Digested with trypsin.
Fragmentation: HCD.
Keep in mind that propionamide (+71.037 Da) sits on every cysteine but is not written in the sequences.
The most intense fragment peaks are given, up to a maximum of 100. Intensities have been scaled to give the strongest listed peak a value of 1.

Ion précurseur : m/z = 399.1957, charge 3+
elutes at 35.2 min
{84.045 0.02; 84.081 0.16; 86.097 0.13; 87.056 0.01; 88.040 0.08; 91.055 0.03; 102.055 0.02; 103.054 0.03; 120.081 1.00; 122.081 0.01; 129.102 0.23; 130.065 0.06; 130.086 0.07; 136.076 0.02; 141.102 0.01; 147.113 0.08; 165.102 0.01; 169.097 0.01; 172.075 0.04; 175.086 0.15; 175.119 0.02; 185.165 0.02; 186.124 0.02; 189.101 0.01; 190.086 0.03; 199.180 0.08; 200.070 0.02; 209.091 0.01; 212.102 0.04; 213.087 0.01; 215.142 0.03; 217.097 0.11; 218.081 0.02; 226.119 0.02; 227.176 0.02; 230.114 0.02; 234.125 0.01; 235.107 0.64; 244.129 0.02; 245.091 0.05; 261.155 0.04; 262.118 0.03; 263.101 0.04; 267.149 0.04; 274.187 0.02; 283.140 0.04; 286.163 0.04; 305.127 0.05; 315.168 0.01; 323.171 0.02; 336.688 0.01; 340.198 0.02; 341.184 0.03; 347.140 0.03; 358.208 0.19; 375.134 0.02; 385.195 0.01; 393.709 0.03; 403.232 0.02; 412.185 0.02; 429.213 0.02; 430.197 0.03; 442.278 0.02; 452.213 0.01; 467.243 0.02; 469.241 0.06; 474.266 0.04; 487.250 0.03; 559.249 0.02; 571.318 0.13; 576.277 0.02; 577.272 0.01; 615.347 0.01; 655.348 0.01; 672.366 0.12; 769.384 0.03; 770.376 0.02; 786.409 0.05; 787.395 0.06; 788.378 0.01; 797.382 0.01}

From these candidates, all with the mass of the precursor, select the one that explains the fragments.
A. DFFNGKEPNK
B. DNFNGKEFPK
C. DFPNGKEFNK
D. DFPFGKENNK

The answer is A.

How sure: 99%
Annotation:
120.081: imm. F
235.107: a2
129.102: y1-H2O
358.208: y3
84.081: imm. K-NH3
672.366: y6
88.040: a1
147.113: y1
130.086: y1-NH3
469.241: y4-H2O
245.091: b2-H2O
786.409: y7
263.101: b2
261.155: y2
212.102: PN internal
487.250: y4
262.118: FN internal
393.709: y7 2+
341.184: y3-NH3
769.384: y7-NH3
244.129: y4 2+
186.124: GK internal
102.055: imm. E
467.243: y8 2+
340.198: y3-H2O
84.045: imm. E-H2O
87.056: imm. N
315.168: GKE internal
234.125: FN-CO internal
385.195: y7-NH3 2+
615.347: y5
336.688: y6 2+